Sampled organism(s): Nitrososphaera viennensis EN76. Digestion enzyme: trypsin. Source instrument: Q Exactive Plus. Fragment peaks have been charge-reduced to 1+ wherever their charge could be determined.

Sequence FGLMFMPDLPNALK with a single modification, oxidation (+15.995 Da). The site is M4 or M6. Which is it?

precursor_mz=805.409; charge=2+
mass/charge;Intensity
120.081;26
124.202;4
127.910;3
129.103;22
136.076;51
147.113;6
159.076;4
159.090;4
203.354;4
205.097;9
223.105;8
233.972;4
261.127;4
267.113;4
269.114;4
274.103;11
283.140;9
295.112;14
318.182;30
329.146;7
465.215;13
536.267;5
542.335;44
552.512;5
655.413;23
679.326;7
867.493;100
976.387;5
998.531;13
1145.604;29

b4 at 465.215, y9 at 998.531 and y10 at 1145.604 can be matched with the modification on M4, but not with it on M6. The peptide is FGLM[+15.9949]FMPDLPNALK, with the modification on M4.

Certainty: 0.99
Ion assignments:
y1 +K 147.113
y5 542.335
y6 +L 655.413
y8 +PD 867.493
y9 +M 998.531
y10 +F 1145.604
b2 +FG 205.097
b3 +L 318.182
b4 +M[+15.9949] 465.215
y1-H2O 129.103
b6-CH4SO 679.326
int. LM[+15.9949] 261.127
int. PNA 283.140
int. M[+15.9949]F 295.112
imm(F) 120.081